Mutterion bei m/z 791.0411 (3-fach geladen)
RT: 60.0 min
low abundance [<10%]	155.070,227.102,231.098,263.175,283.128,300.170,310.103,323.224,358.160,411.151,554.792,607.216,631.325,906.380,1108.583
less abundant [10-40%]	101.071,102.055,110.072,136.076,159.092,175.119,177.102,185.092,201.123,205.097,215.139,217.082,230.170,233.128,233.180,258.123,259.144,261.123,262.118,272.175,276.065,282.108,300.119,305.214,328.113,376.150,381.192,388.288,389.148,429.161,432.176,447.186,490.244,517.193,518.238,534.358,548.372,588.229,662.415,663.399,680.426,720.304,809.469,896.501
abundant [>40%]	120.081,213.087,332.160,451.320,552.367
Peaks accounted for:
- 451.320: y1
- 552.367: y2
- 332.160: internal PYA
- 136.076: Imm-Y
- 159.092: Imm-W
- 680.426: y3
- 305.214: whole tag
- 102.055: Imm-E
- 300.119: internal PDS
- 328.113: internal DPD
- 282.108: internal PDS-H2O
- 663.399: y3-NH3
- 518.238: internal PYAW
- 389.148: b3
- 534.358: y2-H2O
- 447.186: internal DPYA
- 662.415: y3-H2O
- 809.469: y4
- 101.071: Imm-Q
- 429.161: internal PDSE
- 720.304: b6
- 376.150: internal DPY
- 896.501: y5
- 1108.583: y7
- 554.792: y7++
- 358.160: internal LED
- 631.325: internal PYAWL
- 906.380: b7
Top candidate: IC(cam)DPYAWLEDPDSEQTK(tmtpro)
Conf.: 0.99
Modified residues: carbamidomethylation on C2 and a TMTpro tag on K17
Monoisotopic mass: 2370.1010 Da
Backbone bonds with an ion: 9 of 16
Protein: Prolyl endopeptidase (PREP, P48147)
Stretches of unproven order: I1-D3, P4-A6, L8-D10, P11-D12

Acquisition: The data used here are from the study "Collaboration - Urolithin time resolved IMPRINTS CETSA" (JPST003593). Species: Homo sapiens. Conditions of this sample: strain: HEK293; material: cells; fraction: 2. Cleaved with trypsin. Instrument: Q Exactive, HCD.